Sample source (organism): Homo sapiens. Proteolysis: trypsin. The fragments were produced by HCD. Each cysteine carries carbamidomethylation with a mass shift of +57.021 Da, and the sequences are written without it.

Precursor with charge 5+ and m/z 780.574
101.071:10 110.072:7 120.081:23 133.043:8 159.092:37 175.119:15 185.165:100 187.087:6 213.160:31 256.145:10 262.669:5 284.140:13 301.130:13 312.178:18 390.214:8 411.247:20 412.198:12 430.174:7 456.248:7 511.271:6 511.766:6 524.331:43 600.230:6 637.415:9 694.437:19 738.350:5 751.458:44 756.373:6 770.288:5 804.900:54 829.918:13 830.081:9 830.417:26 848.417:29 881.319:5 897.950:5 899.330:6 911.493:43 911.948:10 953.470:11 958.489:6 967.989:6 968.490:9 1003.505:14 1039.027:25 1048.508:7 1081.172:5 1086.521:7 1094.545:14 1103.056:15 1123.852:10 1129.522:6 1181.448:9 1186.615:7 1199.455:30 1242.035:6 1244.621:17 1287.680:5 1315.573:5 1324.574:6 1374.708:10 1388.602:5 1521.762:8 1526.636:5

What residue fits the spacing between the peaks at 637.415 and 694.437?
The gap is 57.022, which matches glycine (G), residue mass 57.021.

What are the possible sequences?
IVGGWECEQHSQPWQAALYHFSTFQCGGILVHR - 99%

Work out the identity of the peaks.
175.119 y1, 312.178 y2, 411.247 y3, 524.331 y4, 262.669 y4 2+, 637.415 y5, 694.437 y6, 751.458 y7, 911.493 y8, 456.248 y8 2+, 1186.615 y10, 1374.708 y12, 1521.762 y13, 829.918 y14 2+, 967.989 y16 2+, 1003.505 y17 2+, 1039.027 y18 2+, 1103.056 y19 2+, 1244.621 y21 2+, 830.081 y21 3+, 1086.521 y27 3+, 1129.522 y28 3+, 213.160 b2, 511.766 y9-NH3 2+, 1094.545 y19-NH3 2+, 185.165 a2, 256.145 int(PW-CO), 284.140 int(PW), 301.130 int(YH), 412.198 int(QPW), 430.174 int(GGWE), 101.071 Q immonium, 110.072 H immonium, 120.081 F immonium, 133.043 C(cam) immonium, 159.092 W immonium, 830.417 y21 3+ isotope, 968.490 y16 2+ isotope